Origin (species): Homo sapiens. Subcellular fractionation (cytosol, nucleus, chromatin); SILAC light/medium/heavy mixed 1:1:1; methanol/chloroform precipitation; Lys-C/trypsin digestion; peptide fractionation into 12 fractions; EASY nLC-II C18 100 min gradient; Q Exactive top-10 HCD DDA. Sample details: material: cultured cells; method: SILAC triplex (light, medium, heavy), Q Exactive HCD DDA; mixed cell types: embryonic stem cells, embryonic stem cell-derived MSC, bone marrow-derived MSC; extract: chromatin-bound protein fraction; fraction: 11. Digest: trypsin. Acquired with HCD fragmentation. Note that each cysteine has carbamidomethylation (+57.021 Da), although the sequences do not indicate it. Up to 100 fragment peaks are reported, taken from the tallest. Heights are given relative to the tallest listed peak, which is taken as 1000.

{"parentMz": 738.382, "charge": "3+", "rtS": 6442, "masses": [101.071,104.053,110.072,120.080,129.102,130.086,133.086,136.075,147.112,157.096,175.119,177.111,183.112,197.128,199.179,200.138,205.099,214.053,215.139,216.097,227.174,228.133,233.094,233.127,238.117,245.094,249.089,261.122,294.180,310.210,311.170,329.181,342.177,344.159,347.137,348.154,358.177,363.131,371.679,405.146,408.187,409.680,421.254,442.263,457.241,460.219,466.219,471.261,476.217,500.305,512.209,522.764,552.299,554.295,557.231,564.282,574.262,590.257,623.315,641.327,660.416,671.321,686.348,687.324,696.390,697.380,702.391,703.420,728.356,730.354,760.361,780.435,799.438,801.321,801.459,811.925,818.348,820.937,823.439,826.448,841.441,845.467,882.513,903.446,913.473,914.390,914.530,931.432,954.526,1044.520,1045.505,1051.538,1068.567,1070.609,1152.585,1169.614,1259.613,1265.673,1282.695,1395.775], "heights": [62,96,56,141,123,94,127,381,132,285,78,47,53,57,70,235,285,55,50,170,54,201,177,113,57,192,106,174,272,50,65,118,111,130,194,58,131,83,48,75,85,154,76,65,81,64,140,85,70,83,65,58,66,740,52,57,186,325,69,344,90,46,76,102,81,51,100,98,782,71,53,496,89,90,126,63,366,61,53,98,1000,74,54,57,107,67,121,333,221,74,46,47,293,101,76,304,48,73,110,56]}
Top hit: TMNLNPM[+15.9949]ILTNILSSPYFK, good; TM[+15.9949]NLNPMILTNILSSPYFK, speculative
PTMs: oxidation on M7; Intensity explained: 67%; Protein: Pre-mRNA-splicing factor 38B (PRPF38B, Q5VTL8); Location: 55-73; Taxon: Homo sapiens; Observed mass: 2212.124 Da; Order taken from the database: T1-M2
Fragment ions under the best match: y1 (147.112), y2 (294.180), y3 (457.241), y4 (554.295), y5 (641.327), y6 (728.356), y7 (841.441), y8 (954.526), y9 (1068.567), y10 (1169.614), y11 (1282.695), y12 (1395.775), b2 (233.094), b3 (347.137), b4 (460.219), b5 (574.262), b6 (671.321), b7 (818.348), b8 (931.432), b9 (1044.520), b11 (1259.613), y1-H2O (129.102), y1-NH3 (130.086), y5-H2O (623.315), y9-NH3 (1051.538), y10-NH3 (1152.585), y11-NH3 (1265.673), y14-NH3(2+) (811.925), b5-NH3 (557.231), b7-NH3 (801.321), a2 (205.099), int LT-H2O (197.128), int IL-CO (199.179), int NL-CO (200.138), int LT (215.139), int TN (216.097), int IL (227.174), int NL (228.133), int PY-CO (233.127), int PM[+15.9949] (245.094), int PY (261.122), int LTN-H2O (311.170), int LTN (329.181), int NLN (342.177), int SPY (348.154), int PM[+15.9949]I (358.177), int PYF (408.187), int ILTN (442.263), int PM[+15.9949]IL (471.261), int PM[+15.9949]ILTN (686.348), imm(M) (104.053), imm(F) (120.080), imm(Y) (136.075)